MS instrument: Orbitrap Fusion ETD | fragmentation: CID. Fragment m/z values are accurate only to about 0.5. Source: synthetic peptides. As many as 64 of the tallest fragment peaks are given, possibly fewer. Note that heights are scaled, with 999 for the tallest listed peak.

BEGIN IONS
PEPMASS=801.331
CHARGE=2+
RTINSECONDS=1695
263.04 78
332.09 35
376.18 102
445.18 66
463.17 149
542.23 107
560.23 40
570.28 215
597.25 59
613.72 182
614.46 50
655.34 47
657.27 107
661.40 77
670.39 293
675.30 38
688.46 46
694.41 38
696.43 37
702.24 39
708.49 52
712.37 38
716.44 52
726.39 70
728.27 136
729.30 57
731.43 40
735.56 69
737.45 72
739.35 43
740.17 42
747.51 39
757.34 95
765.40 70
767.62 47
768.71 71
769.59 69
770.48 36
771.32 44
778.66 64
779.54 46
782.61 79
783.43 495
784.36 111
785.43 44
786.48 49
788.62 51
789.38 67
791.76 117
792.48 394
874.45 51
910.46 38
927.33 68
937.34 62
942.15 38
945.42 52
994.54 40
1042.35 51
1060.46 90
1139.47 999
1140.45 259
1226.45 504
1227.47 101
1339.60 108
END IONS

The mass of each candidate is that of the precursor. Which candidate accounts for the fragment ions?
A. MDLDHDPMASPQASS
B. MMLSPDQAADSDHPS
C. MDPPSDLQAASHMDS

The answer is B. The counts of b and y ions that match are 2 for A, 20 for B and 1 for C.

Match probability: 99%
Fragment ions: 1139.47 -> y11, 1226.45 -> y12, 792.48 -> prec-H2O(2+), 670.39 -> y13(2+), 1140.45 -> y11 M+1, 570.28 -> y11(2+), 613.72 -> y12(2+), 463.17 -> b4, 728.27 -> y7, 1339.60 -> y13, 657.27 -> y6 or b6-H2O, 542.23 -> y5 or b5-H2O, 376.18 -> b3, 1227.47 -> y12 M+1, 1060.46 -> b10, 263.04 -> b2, 445.18 -> b4-H2O, 729.30 -> y7 M+1, 945.42 -> b9, 874.45 -> b8, 560.23 -> b5, 675.30 -> b6